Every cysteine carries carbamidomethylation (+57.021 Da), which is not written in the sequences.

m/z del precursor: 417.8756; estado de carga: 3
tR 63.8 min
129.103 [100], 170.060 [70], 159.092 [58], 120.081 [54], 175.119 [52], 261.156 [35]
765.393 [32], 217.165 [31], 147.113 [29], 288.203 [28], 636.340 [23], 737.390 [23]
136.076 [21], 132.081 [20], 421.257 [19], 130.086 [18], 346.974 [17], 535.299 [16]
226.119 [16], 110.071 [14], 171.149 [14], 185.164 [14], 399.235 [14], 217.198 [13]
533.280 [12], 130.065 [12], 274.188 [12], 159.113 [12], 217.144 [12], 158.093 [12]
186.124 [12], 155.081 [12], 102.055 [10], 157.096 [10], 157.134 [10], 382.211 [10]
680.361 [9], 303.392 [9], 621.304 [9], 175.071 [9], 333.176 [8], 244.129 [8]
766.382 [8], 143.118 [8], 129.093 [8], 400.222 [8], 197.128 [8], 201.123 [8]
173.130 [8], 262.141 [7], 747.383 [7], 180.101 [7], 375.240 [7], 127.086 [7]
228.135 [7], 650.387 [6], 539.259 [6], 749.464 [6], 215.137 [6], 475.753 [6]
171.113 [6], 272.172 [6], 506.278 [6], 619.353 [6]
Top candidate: WDGKETNFVR
Assignment confidence: 99%
PTMs: none | Calculated mass: 1250.6044 Da | Mass error: +0.5 ppm | Explained intensity: 30% | Bond coverage: 8 of 9 | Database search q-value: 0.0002 | Organism: Homo sapiens | Order taken from the database: G3-K4
Fragment ions:
m/z 102.06: E immonium
m/z 120.08: F immonium
m/z 158.09: y(1)-NH3
m/z 159.09: W immonium
m/z 175.12: y(1)
m/z 274.19: y(2)
m/z 421.26: y(3)
m/z 475.75: y(8)(2+)
m/z 533.28: y(9)(2+)
m/z 535.30: y(4)
m/z 539.26: b(9)(2+)
m/z 636.34: y(5)
m/z 747.38: y(6)-H2O
m/z 765.39: y(6)

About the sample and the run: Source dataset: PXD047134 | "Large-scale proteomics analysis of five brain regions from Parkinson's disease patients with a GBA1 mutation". The analysed material came from Homo sapiens. Sample details: material: brain tissue; clinical group: idiopathic Parkinson's disease. The digesting enzyme was trypsin. Instrument used: Q Exactive HF. Fragmentation used: HCD.